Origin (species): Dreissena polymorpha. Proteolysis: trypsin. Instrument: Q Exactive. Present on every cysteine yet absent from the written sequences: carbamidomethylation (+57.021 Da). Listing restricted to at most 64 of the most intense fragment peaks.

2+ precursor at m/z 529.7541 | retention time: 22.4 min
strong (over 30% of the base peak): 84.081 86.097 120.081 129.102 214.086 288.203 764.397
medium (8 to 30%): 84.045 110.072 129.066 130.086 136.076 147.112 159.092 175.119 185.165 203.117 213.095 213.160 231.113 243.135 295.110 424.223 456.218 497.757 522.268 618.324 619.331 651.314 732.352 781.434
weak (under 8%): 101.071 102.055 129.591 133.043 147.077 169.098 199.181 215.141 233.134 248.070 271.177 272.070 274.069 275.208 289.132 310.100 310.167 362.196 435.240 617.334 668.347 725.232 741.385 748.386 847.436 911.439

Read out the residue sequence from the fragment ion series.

Given a precursor m/z of 529.7541 and a charge of 2+, the neutral mass equals 1057.494 Da.

Beginning at water plus a proton (19.018), read the y ions from the C-terminus:
y1 147.112: +128.094 = K
y2 275.208: +128.096 = K
y3 435.240: +160.032 = C(+57.02)
y4 522.268: +87.028 = S
y5 651.314: +129.046 = E
y6 764.397: +113.083 = L/I
y7 911.439: +147.042 = M(+15.99)
MH+ exceeds the last y ion by 147.06, corresponding to F

The matching peptide is FM[Oxidation]LESCKK; 1057.494 Da is its calculated mass. These steps cannot tell L from I.

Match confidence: 0.99
Ions assigned: 84.045 [immonium E-H2O], 84.081 [immonium K-NH3], 86.097 [immonium L/I], 102.055 [immonium E], 120.081 [immonium F], 129.102 [y1-H2O], 130.086 [y1-NH3], 133.043 [immonium C(cam)], 147.112 [y1], 231.113 [b2-CH4SO], 275.208 [y2], 295.110 [b2], 424.223 [y7-CH4SO^2], 435.240 [y3], 456.218 [y7^2], 497.757 [precursor-CH4SO^2], 522.268 [y4], 651.314 [y5], 764.397 [y6], 847.436 [y7-CH4SO], 911.439 [y7]